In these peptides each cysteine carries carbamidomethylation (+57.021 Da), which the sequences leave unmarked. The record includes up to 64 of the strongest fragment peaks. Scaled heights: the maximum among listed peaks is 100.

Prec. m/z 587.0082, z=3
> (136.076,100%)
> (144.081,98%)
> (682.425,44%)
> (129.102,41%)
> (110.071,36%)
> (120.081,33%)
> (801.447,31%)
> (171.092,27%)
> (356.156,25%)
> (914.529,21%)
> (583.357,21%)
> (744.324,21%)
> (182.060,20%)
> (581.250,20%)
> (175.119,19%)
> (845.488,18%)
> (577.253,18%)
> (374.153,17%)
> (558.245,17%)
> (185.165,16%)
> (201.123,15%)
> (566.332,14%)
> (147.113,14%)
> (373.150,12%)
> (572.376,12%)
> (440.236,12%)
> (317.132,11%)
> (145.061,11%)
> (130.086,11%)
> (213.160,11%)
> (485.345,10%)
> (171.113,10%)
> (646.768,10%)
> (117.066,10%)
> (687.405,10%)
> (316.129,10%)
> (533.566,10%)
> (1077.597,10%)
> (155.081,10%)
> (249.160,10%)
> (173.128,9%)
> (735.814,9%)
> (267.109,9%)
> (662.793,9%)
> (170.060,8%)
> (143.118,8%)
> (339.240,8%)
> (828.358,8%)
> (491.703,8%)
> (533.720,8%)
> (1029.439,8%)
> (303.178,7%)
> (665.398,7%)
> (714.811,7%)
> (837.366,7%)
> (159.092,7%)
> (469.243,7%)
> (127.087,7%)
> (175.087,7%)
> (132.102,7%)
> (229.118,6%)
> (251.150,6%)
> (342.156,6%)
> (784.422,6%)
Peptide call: KGIIGNVYLNDSPLKK, 0.99
Calculated monoisotopic mass: 1758.0040 Da
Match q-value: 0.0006
Observed mass: 1758.003 Da
Order not shown by the fragments: K1-N6, P13-K15
Peak annotations:
y1-H2O: 129.102
y1-NH3: 130.086
imm(Y): 136.076
y1: 147.113
int. PLK: 339.240
y4: 485.345
b6-NH3: 566.332
y5: 572.376
b6: 583.357
b7-NH3: 665.398
b7: 682.425
y6: 687.405
y7-NH3: 784.422
y7: 801.447
b8: 845.488
y8: 914.529
y9: 1077.597

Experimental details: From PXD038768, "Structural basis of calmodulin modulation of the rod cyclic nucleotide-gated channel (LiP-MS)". The sample analysed here came from Bos taurus. The sample: material: rod outer segment membranes. Cleavage enzyme: trypsin. Fragmentation was carried out by HCD, with Orbitrap Exploris 480 as the instrument.